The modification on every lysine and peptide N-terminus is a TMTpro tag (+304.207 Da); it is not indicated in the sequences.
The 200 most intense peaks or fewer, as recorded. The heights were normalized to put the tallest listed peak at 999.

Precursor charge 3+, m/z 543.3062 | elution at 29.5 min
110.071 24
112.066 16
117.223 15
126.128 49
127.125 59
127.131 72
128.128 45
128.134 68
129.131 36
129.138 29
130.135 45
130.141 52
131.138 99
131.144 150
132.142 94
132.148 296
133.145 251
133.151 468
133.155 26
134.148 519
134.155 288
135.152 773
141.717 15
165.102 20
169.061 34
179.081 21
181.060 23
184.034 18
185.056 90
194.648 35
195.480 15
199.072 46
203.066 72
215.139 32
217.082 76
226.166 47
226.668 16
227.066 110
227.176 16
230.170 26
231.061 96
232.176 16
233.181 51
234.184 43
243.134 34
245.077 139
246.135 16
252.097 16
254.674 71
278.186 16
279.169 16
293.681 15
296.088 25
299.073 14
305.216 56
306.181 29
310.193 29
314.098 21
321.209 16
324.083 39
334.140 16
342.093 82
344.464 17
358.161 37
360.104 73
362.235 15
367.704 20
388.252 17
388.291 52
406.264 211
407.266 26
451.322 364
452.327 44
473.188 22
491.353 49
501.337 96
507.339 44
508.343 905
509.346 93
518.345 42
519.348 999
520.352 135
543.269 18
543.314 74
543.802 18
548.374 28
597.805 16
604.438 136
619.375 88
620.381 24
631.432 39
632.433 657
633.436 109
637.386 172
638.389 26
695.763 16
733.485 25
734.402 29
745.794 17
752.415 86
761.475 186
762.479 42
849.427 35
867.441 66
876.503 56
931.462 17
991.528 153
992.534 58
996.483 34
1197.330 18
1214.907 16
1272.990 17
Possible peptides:
1. TLIEDDEGK (99%)
Calculated monoisotopic mass: 1626.8962 Da
Precursor error: +0.4 ppm
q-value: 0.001
Taxon: Mus musculus
Observed mass: 1626.897 Da
Residues whose order the peaks leave open: none
Annotation: b2 = 519.348, y2 = 508.343, reporter = 135.152, b3 = 632.433, reporter = 134.148, reporter = 133.151, y1 = 451.322, reporter = 132.148, reporter = 134.155, reporter = 133.145, b1 = 406.264, b4 = 761.475, y3 = 637.386, b6 = 991.528, reporter = 131.144, internal ED = 245.077, a3 = 604.438, b2 M+1 = 520.352, internal ED-H2O = 227.066, b3 M+1 = 633.436, reporter = 131.138, internal DD = 231.061, b2-H2O = 501.337, reporter = 132.142, y2 M+1 = 509.346, y3-H2O = 619.375, y4 = 752.415, internal EDD-H2O = 342.093, internal ED-CO = 217.082, internal EDD = 360.104, internal DD-CO = 203.066, reporter = 127.131, y2^2+ = 254.674, reporter = 128.134, y5 = 867.441, reporter = 127.125, b6 M+1 = 992.534, b5 = 876.503, intact tag = 305.216, reporter = 130.141, reporter = 126.128, a2 = 491.353, y1^2+ = 226.166, reporter = 128.128, reporter = 130.135, y1 M+1 = 452.327, b4 M+1 = 762.479, internal IED = 358.161, reporter = 129.131, y5-H2O = 849.427, y6 = 996.483, internal IE = 243.134, internal IE-CO = 215.139, y4-H2O = 734.402, y3-H2O^2+ = 310.193, reporter = 129.138, y3 M+1 = 638.389, reporter = 133.155, b1 M+1 = 407.266, a4 = 733.485, y3-H2O M+1 = 620.381, internal IEDD = 473.188, y4-H2O^2+ = 367.704, y1^2+ M+1 = 226.668, internal LI = 227.176

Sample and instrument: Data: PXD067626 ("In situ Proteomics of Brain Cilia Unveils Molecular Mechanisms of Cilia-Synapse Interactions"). Organism: Mus musculus. Proximity biotinylation with an Arl13b-TurboID knock-in mouse was used to map the proteome of primary cilia in brain and compare it with kidney cilia. Streptavidin-enriched biotinylated proteins from TurboID and control tissues were quantified by multiplexed TMTpro proteomics after high-pH fractionation. The sample: extract: streptavidin-enriched biotinylated proteins; fraction: fraction 2. Proteins were proteolysed with trypsin. Fragmentation used: HCD.